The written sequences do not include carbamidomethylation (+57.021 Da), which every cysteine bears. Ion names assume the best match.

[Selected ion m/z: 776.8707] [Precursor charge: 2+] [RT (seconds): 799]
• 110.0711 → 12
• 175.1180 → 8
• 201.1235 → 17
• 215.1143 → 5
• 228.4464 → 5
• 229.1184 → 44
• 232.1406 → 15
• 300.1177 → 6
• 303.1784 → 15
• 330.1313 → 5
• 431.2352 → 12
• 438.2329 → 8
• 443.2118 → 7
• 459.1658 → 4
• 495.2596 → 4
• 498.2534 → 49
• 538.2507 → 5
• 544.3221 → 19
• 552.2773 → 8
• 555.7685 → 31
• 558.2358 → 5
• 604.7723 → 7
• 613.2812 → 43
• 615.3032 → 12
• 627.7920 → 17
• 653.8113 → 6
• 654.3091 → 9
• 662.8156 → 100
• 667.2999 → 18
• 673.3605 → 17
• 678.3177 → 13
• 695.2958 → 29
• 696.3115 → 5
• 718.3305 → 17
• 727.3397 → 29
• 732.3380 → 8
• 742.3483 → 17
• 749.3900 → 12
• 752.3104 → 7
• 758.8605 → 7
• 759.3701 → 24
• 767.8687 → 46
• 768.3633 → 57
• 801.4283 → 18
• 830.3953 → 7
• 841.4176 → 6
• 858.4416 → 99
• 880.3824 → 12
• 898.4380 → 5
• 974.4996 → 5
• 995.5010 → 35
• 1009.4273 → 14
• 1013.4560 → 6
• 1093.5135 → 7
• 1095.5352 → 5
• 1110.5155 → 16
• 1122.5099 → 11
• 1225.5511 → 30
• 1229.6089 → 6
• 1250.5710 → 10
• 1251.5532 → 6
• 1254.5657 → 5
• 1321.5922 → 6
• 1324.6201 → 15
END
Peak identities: 175.1180 (y1), 232.1406 (y2), 303.1784 (y3), 431.2352 (y4), 544.3221 (y5), 673.3605 (y6), 801.4283 (y7), 858.4416 (y8), 995.5010 (y9), 498.2534 (y9^2+), 1110.5155 (y10), 555.7685 (y10^2+), 1225.5511 (y11), 613.2812 (y11^2+), 1324.6201 (y12), 662.8156 (y12^2+), 727.3397 (y13^2+), 229.1184 (b2), 443.2118 (b4), 558.2358 (b5), 695.2958 (b6), 752.3104 (b7), 880.3824 (b8), 1009.4273 (b9), 1122.5099 (b10), 1250.5710 (b11), 1321.5922 (b12), 215.1143 (y2-NH3), 841.4176 (y8-NH3), 1093.5135 (y10-NH3), 604.7723 (y11-NH3^2+), 653.8113 (y12-H2O^2+), 654.3091 (y12-NH3^2+), 718.3305 (y13-H2O^2+), 201.1235 (a2), 667.2999 (a6), 767.8687 (prec-H2O^2+), 768.3633 (prec-NH3^2+), 330.1313 (int VDD), 110.0711 (H immonium)
Possible sequences:
  VEVDDHGQELQAGR (99%)
Elemental formula: C63H101N21O25
Theoretical neutral mass: 1551.7277 Da
Mass error: -0.6 ppm
Backbone bonds with an ion: 13 of 13
From protein: C-type lectin domain family 10 member A (Clec10a, P49301)
Protein's organism: Rattus norvegicus
Stretches of unproven order: none

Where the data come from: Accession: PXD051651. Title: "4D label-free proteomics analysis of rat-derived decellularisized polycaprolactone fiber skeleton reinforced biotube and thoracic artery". Sample species: Rattus norvegicus. Conditions of this sample: material: decellularized polycaprolactone fiber reinforced biotube. Enzyme used for proteolysis: trypsin. Which instrument and fragmentation? Orbitrap Fusion and HCD.